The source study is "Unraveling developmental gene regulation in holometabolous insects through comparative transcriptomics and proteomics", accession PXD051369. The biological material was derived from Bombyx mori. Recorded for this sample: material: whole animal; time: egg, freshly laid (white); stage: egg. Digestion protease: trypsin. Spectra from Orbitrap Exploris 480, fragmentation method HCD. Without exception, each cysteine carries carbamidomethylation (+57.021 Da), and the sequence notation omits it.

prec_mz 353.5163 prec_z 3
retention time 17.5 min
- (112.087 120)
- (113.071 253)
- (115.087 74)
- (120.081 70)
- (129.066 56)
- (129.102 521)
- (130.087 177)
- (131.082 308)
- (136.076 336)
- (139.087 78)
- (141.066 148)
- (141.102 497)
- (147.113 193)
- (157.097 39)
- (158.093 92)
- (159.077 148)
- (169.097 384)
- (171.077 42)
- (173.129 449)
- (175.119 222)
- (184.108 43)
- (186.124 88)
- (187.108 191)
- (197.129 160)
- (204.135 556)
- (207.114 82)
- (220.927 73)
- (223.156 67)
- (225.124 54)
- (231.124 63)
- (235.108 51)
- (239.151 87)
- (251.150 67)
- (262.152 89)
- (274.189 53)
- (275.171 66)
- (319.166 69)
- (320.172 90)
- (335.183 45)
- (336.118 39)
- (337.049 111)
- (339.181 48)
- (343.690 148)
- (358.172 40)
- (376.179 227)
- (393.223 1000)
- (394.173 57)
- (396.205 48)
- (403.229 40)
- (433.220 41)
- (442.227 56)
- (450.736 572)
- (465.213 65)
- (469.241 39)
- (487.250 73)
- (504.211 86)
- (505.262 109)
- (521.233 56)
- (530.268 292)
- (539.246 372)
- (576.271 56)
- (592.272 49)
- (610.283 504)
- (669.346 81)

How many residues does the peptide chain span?
Peptide length = 10 residues.

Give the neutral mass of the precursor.
With 1.00728 as the proton mass, (m/z − 1.00728) × 3 = 1057.527 Da.

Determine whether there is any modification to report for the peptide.
No modifications to list.

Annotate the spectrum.
175.119: y(1), 433.220: y(4), 530.268: y(5), 343.690: y(6) 2+, 393.223: y(7) 2+, 450.736: y(8) 2+, 159.077: b(2), 158.093: y(1)-NH3, 669.346: y(6)-NH3, 442.227: y(8)-NH3 2+, 141.066: b(2)-H2O, 131.082: a(2), 112.087: imm(R-NH3)

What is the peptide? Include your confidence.
GTDVRPNSGR - 0.99

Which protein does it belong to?
Agenet-like domain-containing protein (A0A8R2LVM1), residues 459 to 468; the same sequence is also encoded elsewhere (other genes: 5).